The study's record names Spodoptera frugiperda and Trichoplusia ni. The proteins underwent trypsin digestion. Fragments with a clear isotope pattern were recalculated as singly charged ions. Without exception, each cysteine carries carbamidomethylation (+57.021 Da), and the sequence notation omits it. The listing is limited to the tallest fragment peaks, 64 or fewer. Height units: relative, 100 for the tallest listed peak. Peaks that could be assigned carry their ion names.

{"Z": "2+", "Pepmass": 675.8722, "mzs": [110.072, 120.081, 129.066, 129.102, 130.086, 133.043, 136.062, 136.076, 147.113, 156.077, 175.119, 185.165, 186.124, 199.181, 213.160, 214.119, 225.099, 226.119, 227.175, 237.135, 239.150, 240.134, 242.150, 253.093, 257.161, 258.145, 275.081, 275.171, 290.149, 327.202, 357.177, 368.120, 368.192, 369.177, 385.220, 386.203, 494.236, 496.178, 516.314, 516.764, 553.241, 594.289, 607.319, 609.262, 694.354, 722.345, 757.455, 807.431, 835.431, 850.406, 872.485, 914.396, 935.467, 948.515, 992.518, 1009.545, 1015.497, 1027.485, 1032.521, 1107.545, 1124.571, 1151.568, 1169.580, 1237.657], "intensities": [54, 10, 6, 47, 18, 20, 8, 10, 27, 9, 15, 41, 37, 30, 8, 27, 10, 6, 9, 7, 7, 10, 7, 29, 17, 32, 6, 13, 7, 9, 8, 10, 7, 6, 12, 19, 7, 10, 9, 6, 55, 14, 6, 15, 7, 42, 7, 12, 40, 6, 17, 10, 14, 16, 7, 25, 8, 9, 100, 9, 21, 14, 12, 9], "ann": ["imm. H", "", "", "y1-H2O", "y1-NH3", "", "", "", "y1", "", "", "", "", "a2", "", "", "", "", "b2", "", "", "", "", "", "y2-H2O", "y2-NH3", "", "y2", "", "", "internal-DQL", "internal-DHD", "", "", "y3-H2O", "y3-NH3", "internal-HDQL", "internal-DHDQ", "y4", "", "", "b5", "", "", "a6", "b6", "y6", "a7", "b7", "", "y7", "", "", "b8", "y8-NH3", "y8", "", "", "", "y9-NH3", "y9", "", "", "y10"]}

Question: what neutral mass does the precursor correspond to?
Taking the proton mass 1.00728 off the m/z and then multiplying by 2 gives 1349.730 Da.

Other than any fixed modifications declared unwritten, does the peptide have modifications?
No reportable modification.

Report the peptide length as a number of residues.
It contains 11 residues.

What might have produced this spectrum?
ILDHDQLLQQK [confident]

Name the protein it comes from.
phosphoinositide 5-phosphatase (SFRICE_007620, A0A2H1VAR9, Spodoptera frugiperda), residues 1651 to 1661 (not unique: other genes encoding it, 2).

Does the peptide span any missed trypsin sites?
There are none.

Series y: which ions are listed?
y1, y2, y4, y6, y7, y8, y9 and y10.